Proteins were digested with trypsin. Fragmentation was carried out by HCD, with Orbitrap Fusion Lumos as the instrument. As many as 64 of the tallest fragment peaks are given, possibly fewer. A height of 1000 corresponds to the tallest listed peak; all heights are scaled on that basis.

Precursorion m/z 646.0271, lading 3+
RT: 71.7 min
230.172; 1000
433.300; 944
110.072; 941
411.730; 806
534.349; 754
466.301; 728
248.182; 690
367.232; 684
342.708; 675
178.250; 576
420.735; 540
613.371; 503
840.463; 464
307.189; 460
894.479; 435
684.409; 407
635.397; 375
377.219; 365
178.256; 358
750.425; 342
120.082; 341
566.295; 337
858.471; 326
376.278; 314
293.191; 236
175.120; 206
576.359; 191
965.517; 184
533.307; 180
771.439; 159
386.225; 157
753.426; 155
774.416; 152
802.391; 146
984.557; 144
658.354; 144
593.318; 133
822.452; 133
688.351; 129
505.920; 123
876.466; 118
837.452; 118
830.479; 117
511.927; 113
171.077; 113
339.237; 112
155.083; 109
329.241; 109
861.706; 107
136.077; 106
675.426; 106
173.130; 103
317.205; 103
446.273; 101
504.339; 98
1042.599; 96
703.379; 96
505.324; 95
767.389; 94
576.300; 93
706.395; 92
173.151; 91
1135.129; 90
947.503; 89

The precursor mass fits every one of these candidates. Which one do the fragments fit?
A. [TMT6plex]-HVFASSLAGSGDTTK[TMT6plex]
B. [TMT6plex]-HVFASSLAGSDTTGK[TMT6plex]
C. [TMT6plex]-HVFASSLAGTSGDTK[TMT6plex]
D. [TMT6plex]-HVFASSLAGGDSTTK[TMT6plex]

B. Matched b and y ions by option: 15 for A, 18 for B, 14 for C and 14 for D.

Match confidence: 99%
Annotation:
y1: 376.28
y2: 433.30
y3: 534.35
y4: 635.40
y5: 750.43
y6: 837.45
y7: 894.48
y8: 965.52
b1: 367.23
b2: 466.30
b3: 613.37
b3++: 307.19
b4: 684.41
b4++: 342.71
b5: 771.44
b5++: 386.23
b6: 858.47
b8: 1042.60
y7-H2O: 876.47
y8-H2O: 947.50
b5-H2O: 753.43
b5-H2O++: 377.22
b6-H2O: 840.46
b6-H2O++: 420.74
a1: 339.24
a6: 830.48
immonium H: 110.07
immonium F: 120.08
cleaved tag: 230.17